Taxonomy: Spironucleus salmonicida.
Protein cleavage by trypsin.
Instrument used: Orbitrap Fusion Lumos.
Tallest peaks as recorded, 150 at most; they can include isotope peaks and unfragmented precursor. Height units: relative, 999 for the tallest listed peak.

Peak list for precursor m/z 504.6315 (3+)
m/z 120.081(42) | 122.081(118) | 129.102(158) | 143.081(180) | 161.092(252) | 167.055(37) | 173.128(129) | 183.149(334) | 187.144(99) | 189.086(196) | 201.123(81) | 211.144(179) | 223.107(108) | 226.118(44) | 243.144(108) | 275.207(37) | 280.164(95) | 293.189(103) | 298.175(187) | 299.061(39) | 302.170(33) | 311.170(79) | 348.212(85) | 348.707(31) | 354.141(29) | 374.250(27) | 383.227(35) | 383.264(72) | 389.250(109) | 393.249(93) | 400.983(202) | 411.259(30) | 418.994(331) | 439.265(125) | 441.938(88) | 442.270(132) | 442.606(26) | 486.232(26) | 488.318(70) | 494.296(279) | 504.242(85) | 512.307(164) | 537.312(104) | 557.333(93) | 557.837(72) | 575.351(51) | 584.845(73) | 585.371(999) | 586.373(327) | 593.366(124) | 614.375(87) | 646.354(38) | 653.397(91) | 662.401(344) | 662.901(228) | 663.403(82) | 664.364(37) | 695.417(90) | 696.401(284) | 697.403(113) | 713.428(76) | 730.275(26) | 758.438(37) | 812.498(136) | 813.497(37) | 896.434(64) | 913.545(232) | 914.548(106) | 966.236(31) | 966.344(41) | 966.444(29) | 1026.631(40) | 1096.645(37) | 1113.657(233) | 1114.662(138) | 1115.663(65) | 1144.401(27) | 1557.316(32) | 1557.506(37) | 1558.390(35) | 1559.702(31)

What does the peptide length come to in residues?
14 residues.

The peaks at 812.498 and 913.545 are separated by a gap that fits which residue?
The peaks are 101.047 apart, matching threonine (T) with residue mass 101.048.

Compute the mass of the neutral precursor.
By the relation M = (m/z − 1.00728) × 3, M is 1510.873 Da.

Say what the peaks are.
585.37 -> y5; 662.40 -> y12 2+; 183.15 -> internal PL-CO; 586.37 -> y5 M+1; 696.40 -> y6-NH3; 161.09 -> a2; 1113.66 -> y10; 913.55 -> y8; 662.90 -> y12 2+ M+1; 189.09 -> b2; 298.18 -> internal PLS; 211.14 -> internal PL; 512.31 -> internal PLSLT; 129.10 -> y1-H2O; 1114.66 -> y10 M+1; 812.50 -> y7; 442.27 -> y12 3+ M+1; 173.13 -> internal LS-CO; 439.27 -> internal PVNK; 697.40 -> y6-NH3 M+1; 389.25 -> y3; 243.14 -> internal NK; 914.55 -> y8 M+1; 293.19 -> y5 2+; 280.16 -> internal PLS-H2O; 557.33 -> y10 2+; 653.40 -> y12-H2O 2+; 441.94 -> y12 3+; 663.40 -> y12 2+ M+2; 201.12 -> internal LS; 311.17 -> internal PVN; 713.43 -> y6; 557.84 -> y10 2+ M+1; 488.32 -> y4; 1115.66 -> y10 M+2; 226.12 -> internal QP; 1026.63 -> y9; 275.21 -> y2; 813.50 -> y7 M+1; 302.17 -> internal SLT; 348.71 -> y6-NH3 2+; 411.26 -> internal PLSL; 442.61 -> y12 3+ M+2

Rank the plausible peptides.
STPLSLTVQPVNKK
Estimated probability: 0.99
Other contenders: none